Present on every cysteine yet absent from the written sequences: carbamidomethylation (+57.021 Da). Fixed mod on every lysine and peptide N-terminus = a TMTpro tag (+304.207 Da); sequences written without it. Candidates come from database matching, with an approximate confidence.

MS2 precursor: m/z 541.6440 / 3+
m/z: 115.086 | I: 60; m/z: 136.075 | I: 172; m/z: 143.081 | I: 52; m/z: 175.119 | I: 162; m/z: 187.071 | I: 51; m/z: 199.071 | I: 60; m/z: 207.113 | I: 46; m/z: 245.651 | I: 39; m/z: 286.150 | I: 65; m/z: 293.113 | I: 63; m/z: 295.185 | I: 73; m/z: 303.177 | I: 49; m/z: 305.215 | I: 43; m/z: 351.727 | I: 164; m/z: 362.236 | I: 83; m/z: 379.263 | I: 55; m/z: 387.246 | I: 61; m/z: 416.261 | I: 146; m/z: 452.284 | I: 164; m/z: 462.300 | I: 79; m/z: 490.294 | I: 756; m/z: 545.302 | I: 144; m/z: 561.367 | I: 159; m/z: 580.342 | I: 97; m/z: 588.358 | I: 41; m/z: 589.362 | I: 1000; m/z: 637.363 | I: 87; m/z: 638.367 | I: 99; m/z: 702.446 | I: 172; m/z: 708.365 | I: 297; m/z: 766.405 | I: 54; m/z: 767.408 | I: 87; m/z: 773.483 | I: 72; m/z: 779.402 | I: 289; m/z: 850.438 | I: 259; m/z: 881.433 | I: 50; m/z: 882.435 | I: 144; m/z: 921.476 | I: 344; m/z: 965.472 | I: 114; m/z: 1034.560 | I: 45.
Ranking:
#1 GQVLAAAYELQR - 0.99
Modified residues: only the fixed ones
Chemical formula: C66[13C]7H120N18[15N]2O21
Calculated monoisotopic mass: 1621.9112 Da
Matched intensity: 75%
Species: Homo sapiens
Precursor neutral mass: 1621.910 Da
Stretches of unproven order: none
Explained peaks:
- 589.362: b3
- 490.294: b2
- 921.476: y8
- 708.365: y5
- 779.402: y6
- 850.438: y7
- 702.446: b4
- 136.075: immonium Y
- 175.119: y1
- 561.367: a3
- 416.261: y3
- 545.302: y4
- 362.236: b1
- 462.300: a2
- 773.483: b5
- 286.150: y2-NH3
- 293.113: internal YE
- 115.086: internal AA-CO
- 143.081: internal AA
- 303.177: y2
- 1034.560: y9
- 305.215: intact tag

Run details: Sample: Homo sapiens. Experimental condition: material: cells. For digestion, trypsin was used. The fragments were produced by HCD.